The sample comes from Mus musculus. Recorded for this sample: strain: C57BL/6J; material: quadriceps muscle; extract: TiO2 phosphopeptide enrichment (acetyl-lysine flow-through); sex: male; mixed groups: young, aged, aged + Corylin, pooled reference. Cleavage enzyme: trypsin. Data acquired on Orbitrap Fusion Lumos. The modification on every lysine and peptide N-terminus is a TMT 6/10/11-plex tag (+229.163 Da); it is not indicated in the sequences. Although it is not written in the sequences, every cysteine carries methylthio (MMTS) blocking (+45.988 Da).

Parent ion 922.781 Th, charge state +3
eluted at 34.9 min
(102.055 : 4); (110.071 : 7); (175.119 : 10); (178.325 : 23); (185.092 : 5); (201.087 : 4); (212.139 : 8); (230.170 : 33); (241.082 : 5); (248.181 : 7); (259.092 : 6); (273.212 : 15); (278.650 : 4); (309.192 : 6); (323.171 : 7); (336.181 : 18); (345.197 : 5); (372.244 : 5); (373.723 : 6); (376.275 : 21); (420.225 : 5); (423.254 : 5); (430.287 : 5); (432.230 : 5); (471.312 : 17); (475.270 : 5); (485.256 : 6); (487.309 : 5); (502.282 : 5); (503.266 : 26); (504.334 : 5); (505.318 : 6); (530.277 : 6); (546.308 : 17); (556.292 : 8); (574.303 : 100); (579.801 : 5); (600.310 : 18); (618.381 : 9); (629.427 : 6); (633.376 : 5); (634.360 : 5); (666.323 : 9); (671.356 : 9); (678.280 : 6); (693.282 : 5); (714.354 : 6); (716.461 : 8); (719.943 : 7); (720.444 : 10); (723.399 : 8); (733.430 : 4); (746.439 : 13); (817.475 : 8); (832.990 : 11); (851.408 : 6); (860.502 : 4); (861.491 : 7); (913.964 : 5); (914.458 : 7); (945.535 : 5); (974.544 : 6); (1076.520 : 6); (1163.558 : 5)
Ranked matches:
1) AAVFQAQNSDVQDSPQHNPEQAR: 99%
Modifications: only the fixed ones | Molecular formula: C113[13C]4H181N36[15N]O41 | Calculated monoisotopic mass: 2765.3320 Da | Share of listed intensity explained: 27% | Bond coverage: 12 of 22 | From protein: Myotilin (Myot, Q9JIF9) | Measured neutral mass: 2765.321 Da | Specificity: one end was not made by the enzyme
Interpreted peaks:
(102.055 : 4) immonium E; (110.071 : 7) immonium H; (175.119 : 10) y1; (178.325 : 23) ?; (185.092 : 5) ?; (201.087 : 4) ?; (212.139 : 8) ?; (230.170 : 33) whole tag; (241.082 : 5) ?; (248.181 : 7) ?; (259.092 : 6) ?; (273.212 : 15) a1; (278.650 : 4) ?; (309.192 : 6) ?; (323.171 : 7) ?; (336.181 : 18) ?; (345.197 : 5) ?; (372.244 : 5) b2; (373.723 : 6) ?; (376.275 : 21) ?; (420.225 : 5) ?; (423.254 : 5) ?; (430.287 : 5) ?; (432.230 : 5) ?; (471.312 : 17) b3; (475.270 : 5) ?; (485.256 : 6) ?; (487.309 : 5) ?; (502.282 : 5) ?; (503.266 : 26) ?; (504.334 : 5) ?; (505.318 : 6) ?; (530.277 : 6) ?; (546.308 : 17) ?; (556.292 : 8) ?; (574.303 : 100) ?; (579.801 : 5) ?; (600.310 : 18) y5; (618.381 : 9) b4; (629.427 : 6) ?; (633.376 : 5) ?; (634.360 : 5) ?; (666.323 : 9) ?; (671.356 : 9) ?; (678.280 : 6) ?; (693.282 : 5) ?; (714.354 : 6) y6; (716.461 : 8) ?; (719.943 : 7) ?; (720.444 : 10) ?; (723.399 : 8) ?; (733.430 : 4) ?; (746.439 : 13) b5; (817.475 : 8) b6; (832.990 : 11) ?; (851.408 : 6) y7; (860.502 : 4) ?; (861.491 : 7) ?; (913.964 : 5) ?; (914.458 : 7) ?; (945.535 : 5) b7; (974.544 : 6) ?; (1076.520 : 6) y9; (1163.558 : 5) y10